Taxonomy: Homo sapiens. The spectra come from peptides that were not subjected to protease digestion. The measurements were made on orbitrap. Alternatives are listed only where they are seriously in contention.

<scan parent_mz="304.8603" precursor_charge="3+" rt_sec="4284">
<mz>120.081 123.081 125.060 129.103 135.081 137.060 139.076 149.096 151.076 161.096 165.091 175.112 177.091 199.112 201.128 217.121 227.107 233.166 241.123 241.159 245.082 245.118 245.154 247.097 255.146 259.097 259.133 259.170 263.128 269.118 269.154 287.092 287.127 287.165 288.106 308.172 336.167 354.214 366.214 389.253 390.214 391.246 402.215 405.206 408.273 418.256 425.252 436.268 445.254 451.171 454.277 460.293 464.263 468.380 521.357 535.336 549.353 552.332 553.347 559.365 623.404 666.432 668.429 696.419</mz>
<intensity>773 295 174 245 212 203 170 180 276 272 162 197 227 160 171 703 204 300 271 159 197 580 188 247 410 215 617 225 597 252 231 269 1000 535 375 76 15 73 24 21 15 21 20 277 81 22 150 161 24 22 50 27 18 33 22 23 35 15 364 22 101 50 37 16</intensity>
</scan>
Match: VFIKAVHV
P(correct): 0.90
Chemical formula: C45H73N11O9
Theoretical neutral mass: 911.5593 Da
Precursor mass error: -0.2 ppm
Share of listed intensity explained: 14%
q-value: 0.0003
Protein: Immunoglobulin J chain (JCHAIN, P01591)
Position in protein: 13-20
Organism: Homo sapiens
Observed mass: 911.559 Da
Explained peaks: 255.146 is y2, 354.214 is y3, 425.252 is y4, 553.347 is y5, 666.432 is y6, 559.365 is b5, 120.081 is immonium F